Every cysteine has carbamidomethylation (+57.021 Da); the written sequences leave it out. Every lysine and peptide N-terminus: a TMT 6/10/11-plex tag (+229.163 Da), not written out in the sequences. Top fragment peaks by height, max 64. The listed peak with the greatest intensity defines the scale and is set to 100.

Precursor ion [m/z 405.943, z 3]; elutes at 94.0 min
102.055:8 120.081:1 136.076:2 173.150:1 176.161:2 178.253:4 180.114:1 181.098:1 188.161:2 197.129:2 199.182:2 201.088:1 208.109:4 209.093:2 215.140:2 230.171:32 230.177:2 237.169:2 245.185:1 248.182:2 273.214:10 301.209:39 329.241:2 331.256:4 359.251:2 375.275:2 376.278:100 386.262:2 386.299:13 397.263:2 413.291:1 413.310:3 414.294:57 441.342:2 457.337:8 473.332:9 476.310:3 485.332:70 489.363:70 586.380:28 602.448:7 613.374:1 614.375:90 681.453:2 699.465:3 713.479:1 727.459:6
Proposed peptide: AIAEILK
Conf.: 80%
Could also be: ALAEILK (20%)
Observed mass: 1214.807 Da
Matched peaks under the best match: 102.055: imm E | 201.088: int(AE) | 230.171: intact tag | 245.185: y2++ | 273.214: a1 | 301.209: b1 | 359.251: y1-NH3 | 376.278: y1 | 386.299: a2 | 414.294: b2 | 457.337: a3 | 485.332: b3 | 489.363: y2 | 586.380: a4 | 602.448: y3 | 614.375: b4 | 699.465: a5 | 713.479: y4-H2O | 727.459: b5

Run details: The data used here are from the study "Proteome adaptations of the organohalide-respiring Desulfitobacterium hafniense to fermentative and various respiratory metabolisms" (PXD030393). Species sampled: Desulfitobacterium hafniense DCB-2. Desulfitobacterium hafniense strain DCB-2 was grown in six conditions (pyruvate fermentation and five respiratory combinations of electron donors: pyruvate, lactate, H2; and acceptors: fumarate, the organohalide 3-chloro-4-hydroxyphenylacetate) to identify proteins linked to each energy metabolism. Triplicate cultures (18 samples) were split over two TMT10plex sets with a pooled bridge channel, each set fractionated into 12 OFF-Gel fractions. The sample: strain: DCB-2; material: cells; extract: OFF-Gel peptide fraction; fraction: 07. Proteins were cut into peptides with trypsin. How were the spectra acquired? On Orbitrap Fusion Lumos, using HCD.